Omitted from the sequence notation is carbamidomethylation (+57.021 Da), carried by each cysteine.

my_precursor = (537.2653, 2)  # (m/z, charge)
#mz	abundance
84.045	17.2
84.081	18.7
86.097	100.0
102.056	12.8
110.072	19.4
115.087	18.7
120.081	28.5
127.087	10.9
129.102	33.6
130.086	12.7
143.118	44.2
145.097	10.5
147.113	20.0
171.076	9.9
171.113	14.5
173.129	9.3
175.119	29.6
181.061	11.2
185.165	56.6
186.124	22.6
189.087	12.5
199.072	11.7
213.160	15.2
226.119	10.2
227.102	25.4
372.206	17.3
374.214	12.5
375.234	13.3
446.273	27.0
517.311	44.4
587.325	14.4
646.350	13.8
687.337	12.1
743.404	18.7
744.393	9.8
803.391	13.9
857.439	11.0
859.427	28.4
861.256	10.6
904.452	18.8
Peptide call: ESGGPEAASLR
Confidence in the match: confident, 99%
Mods: none; Monoisotopic mass: 1072.5149 Da; Mass error: +1.1 ppm; Protein: Band 7 domain-containing protein (LOC100809006, C6TMQ6); Species: Glycine max; Precursor neutral mass: 1072.516 Da; Order not fixed by the main ion series: E1-S2, S9-L10
Peaks accounted for:
y1: 175.119
y3: 375.234
y4: 446.273
y5: 517.311
y6: 646.350
y7: 743.404
y7 2+: 372.206
y9: 857.439
b2-H2O: 199.072
a1: 102.056
a2: 189.087
immonium E-H2O: 84.045
immonium L/I: 86.097

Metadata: In terms of species, the sample is from Glycine max. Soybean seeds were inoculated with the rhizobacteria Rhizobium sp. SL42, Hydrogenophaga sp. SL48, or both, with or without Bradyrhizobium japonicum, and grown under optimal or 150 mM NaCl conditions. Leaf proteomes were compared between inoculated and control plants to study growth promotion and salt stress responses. Enzyme used for proteolysis: trypsin. Spectra were acquired on Q Exactive HF.